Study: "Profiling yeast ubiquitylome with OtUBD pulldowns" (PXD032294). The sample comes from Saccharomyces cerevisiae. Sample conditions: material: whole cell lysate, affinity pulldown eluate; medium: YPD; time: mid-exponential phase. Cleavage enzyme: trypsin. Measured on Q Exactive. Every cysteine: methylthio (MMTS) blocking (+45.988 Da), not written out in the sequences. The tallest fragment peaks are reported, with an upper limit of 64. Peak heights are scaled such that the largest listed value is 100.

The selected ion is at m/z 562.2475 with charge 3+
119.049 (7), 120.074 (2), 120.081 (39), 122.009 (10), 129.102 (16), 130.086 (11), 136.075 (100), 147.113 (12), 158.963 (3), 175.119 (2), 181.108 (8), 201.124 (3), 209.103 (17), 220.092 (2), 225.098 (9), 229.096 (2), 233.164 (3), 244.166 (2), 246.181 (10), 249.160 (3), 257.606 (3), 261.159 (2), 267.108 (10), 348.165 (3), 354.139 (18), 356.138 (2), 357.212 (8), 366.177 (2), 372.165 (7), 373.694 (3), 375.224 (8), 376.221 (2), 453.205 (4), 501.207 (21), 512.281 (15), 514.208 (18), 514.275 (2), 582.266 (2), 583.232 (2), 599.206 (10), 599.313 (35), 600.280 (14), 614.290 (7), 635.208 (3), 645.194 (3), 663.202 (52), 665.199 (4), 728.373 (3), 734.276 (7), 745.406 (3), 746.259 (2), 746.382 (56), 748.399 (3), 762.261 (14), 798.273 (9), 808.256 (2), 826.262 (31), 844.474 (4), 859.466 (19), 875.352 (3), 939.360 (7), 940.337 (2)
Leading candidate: HAM[Oxidation]TGCYLFSHEVK, almost certain, 99%
Modifications: oxidation on M3 | Elemental formula: C73H109N19O21S3 | Theoretical neutral mass: 1683.7208 Da | Precursor error: -0.0 ppm | Intensity explained: 85% | Bond coverage: 12 of 13 | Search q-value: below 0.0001 | Protein match: Dolichyl-phosphate-mannose--protein mannosyltransferase 1 (PMT1, P33775) | Protein positions: 472-485 | Taxon: Saccharomyces cerevisiae | Order not fixed by the main ion series: H1-A2
Peak assignments:
- immonium Y, 136.075
- y6, 746.382
- b6, 663.202
- immonium F, 120.081
- y5, 599.313
- b7, 826.262
- internal FSHE, 501.207
- y7, 859.466
- internal SHE, 354.139
- b5, 514.208
- b2, 209.103
- y1-H2O, 129.102
- y4, 512.281
- y1, 147.113
- y1-NH3, 130.086
- internal HE, 267.108
- b6-CH4SO, 599.206
- y2, 246.181
- a7, 798.273
- internal SH, 225.098
- y3-H2O, 357.212
- y3, 375.224
- a2, 181.108
- internal FSH, 372.165
- b8, 939.360
- internal SHEV, 453.205
- b8-CH4SO, 875.352
- a6, 635.208
- y6-H2O, 728.373
- internal HEV-H2O, 348.165
- y6++, 373.694
- b6-H2O, 645.194
- internal LF-CO, 233.164
- b5++, 257.606
- b7-H2O, 808.256
- b4-H2O++, 220.092
- b4++, 229.096
- internal HEV, 366.177
- b3, 356.138
- internal LF, 261.159